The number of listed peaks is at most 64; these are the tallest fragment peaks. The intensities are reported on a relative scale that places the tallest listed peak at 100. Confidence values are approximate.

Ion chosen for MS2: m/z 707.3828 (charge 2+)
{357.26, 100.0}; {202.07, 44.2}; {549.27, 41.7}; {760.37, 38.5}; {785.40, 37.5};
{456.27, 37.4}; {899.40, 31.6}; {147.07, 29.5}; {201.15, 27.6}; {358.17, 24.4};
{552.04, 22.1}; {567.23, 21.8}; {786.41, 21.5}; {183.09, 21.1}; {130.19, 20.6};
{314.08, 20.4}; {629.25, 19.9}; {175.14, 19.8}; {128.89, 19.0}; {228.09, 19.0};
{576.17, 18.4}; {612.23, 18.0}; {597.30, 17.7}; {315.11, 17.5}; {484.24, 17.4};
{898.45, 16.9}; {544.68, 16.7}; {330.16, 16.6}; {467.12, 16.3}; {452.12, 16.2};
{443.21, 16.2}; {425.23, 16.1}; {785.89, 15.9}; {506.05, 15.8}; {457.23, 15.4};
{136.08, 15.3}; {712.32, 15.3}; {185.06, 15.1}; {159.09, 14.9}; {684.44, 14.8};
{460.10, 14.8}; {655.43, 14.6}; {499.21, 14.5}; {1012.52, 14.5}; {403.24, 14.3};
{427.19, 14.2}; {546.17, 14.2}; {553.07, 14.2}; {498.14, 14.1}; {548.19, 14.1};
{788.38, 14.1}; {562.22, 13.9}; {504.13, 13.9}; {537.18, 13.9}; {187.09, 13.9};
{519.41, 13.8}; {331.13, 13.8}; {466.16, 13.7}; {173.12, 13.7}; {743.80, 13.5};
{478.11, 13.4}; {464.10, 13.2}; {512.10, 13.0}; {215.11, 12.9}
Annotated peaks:
  147.07 y1+ +K
  357.26 y3+ +PI
  456.27 y4+ +V
  684.44 y6+ +VE
  785.40 y7+ +T
  898.45 y8+ +I
  1012.52 y9+ +N
  202.07 b2+ +SN
  331.13 b3+ +E
  629.25 b6+ +ANI
  185.06 b2-NH3+
  314.08 b3-NH3+
  498.14 b5-H2O+
  499.21 b5-NH3+
  612.23 b6-NH3+
  712.32 b7-H2O+
  358.17 y3+ isotope
  457.23 y4+ isotope
Peptide call: SNEANITVEVPIK
Confidence: 0.99
Mods: none | Monoisotopic mass: 1412.7511 Da | Precursor mass error: -0.0 ppm | Bonds covered: 9 of 12 | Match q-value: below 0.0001 | Source protein: Hemolysin-type calcium-binding region (Tery_3470, Q10YW4) | Position in protein: 8784-8796

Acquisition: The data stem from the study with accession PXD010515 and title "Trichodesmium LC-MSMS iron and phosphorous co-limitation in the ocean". Species of origin: Trichodesmium erythraeum IMS101. The digesting enzyme was trypsin. Mass spectrometer used: Orbitrap Fusion. Fragment tolerance: 0.5 m/z.